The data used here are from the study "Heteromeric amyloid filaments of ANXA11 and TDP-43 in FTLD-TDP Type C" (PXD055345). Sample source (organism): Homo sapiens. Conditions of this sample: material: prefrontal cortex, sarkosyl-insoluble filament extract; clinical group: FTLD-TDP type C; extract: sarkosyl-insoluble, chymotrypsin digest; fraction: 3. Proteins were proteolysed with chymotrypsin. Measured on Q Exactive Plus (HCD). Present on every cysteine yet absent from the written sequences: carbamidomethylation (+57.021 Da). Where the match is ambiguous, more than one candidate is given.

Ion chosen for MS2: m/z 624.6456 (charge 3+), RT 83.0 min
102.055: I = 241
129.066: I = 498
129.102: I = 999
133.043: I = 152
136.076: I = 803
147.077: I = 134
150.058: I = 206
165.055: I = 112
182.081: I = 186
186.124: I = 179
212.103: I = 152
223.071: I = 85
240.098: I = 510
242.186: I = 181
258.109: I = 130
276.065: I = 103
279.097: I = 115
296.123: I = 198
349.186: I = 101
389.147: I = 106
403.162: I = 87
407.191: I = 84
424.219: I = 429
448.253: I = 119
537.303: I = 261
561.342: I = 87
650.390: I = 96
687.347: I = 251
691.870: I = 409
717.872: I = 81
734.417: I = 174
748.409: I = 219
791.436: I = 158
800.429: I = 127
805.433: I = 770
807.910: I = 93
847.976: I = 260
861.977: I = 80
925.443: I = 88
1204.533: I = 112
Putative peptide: EQYGKVLECDIIKNY - 99%
Mods: only the fixed ones
Elemental formula: C83H130N20O27S
Matched intensity: 53%
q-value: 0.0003
Precursor neutral mass: 1870.915 Da
Stretches of unproven order: E1-Q2, Y3-E8, C9-D10
Interpreted peaks:
* 102.055 = a1
* 133.043 = Imm-C(cam)
* 136.076 = Imm-Y
* 182.081 = y1
* 186.124 = int. GK
* 240.098 = b2-H2O
* 242.186 = int. IK
* 258.109 = b2
* 276.065 = int. CD
* 279.097 = y2-NH3
* 296.123 = y2
* 349.186 = int. YGK
* 389.147 = int. CDI
* 403.162 = b3-H2O
* 407.191 = y3-NH3
* 424.219 = y3
* 448.253 = int. YGKV
* 537.303 = y4
* 650.390 = y5
* 687.347 = b6-H2O
* 717.872 = y12-NH3²⁺
* 800.429 = b7-H2O
* 807.910 = y13²⁺
* 925.443 = y7
* 1204.533 = b10-H2O